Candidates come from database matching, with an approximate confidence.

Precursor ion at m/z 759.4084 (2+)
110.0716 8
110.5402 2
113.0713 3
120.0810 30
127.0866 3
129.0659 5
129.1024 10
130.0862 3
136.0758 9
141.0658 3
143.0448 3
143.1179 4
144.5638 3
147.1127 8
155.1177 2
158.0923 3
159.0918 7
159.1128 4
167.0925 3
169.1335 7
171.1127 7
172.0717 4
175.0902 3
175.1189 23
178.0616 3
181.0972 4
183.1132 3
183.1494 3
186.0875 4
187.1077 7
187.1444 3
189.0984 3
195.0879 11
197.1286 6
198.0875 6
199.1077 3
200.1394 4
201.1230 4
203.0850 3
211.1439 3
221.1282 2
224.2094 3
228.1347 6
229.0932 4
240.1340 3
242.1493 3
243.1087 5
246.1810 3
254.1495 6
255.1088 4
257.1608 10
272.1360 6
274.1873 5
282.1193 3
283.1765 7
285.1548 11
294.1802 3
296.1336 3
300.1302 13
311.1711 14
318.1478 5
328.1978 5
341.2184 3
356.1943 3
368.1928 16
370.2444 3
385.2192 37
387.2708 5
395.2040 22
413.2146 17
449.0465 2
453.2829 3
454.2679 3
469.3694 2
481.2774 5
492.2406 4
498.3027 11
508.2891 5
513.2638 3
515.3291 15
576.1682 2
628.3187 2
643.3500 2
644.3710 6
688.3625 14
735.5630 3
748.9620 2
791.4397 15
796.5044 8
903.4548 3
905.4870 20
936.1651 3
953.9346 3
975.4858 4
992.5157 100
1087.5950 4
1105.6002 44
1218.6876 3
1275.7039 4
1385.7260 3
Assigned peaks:
120.0810 → F immonium
129.0659 → b2
143.1179 → internal GL-CO
158.0923 → a3
171.1127 → internal GL
172.0717 → internal GGG
175.1189 → y1
183.1132 → internal IS-H2O
186.0875 → b3
201.1230 → internal IS
228.1347 → internal GGL
242.1493 → internal QL
243.1087 → b4
257.1608 → y2-NH3
272.1360 → a5
274.1873 → y2
282.1193 → b5-H2O
285.1548 → internal GGGL
300.1302 → b5
341.2184 → internal QLV
370.2444 → y3-NH3
385.2192 → a6
387.2708 → y3
395.2040 → b6-H2O
413.2146 → b6
498.3027 → y4-NH3
508.2891 → b7-H2O
515.3291 → y4
644.3710 → y5
791.4397 → y6
905.4870 → y7
975.4858 → y8-NH3
992.5157 → y8
1087.5950 → y9-H2O
1105.6002 → y9
1218.6876 → y10
1275.7039 → y11
Candidate: GAGGGLISNFEQLVR (prob. 99%)
Precursor error: +1.6 ppm | Share of listed intensity explained: 62% | Source protein: Transmembrane protein 38B (tmem38b, A0A8C4GE83) | Location: 156-170 | Precursor neutral mass: 1516.802 Da

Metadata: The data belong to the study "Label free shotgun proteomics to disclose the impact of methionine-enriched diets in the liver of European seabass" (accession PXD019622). Sampled organism(s): Dicentrarchus labrax. The sample: material: liver; time: 85 days of feeding. The proteins had been digested by trypsin. Instrument: Q Exactive.